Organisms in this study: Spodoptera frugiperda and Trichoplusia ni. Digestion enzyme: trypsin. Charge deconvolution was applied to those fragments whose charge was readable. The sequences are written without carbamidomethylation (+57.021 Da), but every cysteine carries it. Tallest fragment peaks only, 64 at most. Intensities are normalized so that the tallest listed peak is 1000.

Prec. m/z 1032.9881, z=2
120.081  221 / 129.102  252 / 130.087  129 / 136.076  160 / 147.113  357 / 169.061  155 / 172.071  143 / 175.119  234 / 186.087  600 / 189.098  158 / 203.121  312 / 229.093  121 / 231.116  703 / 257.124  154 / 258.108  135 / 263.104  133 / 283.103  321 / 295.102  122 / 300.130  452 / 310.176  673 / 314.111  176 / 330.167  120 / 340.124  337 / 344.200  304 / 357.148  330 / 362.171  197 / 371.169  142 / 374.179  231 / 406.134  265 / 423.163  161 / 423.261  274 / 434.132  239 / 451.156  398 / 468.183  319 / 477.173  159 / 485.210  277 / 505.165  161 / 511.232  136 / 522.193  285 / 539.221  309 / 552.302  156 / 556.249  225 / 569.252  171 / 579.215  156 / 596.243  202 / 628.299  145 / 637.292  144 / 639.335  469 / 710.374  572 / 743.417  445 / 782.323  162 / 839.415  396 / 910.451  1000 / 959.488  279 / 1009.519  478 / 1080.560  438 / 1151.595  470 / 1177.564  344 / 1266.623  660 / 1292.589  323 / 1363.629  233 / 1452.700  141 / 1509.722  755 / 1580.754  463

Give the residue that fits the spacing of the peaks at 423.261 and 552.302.
The interval measures 129.041 and matches glutamate (E), residue mass 129.043.

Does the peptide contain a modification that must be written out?
No reportable modification.

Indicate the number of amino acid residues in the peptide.
Its length is 20 residues.

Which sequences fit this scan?
* ANNGQAGWDAAVAEASEIYK, 0.99

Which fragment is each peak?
{"147.11": "y1", "310.18": "y2", "423.26": "y3", "552.30": "y4", "639.34": "y5", "710.37": "y6", "839.42": "y7", "910.45": "y8", "1009.52": "y9", "1080.56": "y10", "1151.60": "y11", "1266.62": "y12", "1452.70": "y13", "1509.72": "y14", "1580.75": "y15", "186.09": "b2", "300.13": "b3", "357.15": "b4", "485.21": "b5", "556.25": "b6", "129.10": "y1-H2O", "130.09": "y1-NH3", "169.06": "b2-NH3", "283.10": "b3-NH3", "340.12": "b4-NH3", "468.18": "b5-NH3", "539.22": "b6-NH3", "596.24": "b7-NH3", "782.32": "b8-NH3", "172.07": "internal NG", "229.09": "internal NN", "257.12": "internal GQA", "258.11": "internal DAA", "330.17": "internal SEI", "371.17": "internal NGQA", "136.08": "Y immonium"}

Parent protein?
SFRICE_010563 (LOC118268958, A0A2H1WKR3, Spodoptera frugiperda), residues 95 to 114.

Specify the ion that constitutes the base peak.
Peak at m/z 910.451, assigned y8: the last 8 residues (AEASEIYK), charge 1+.

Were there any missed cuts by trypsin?
None.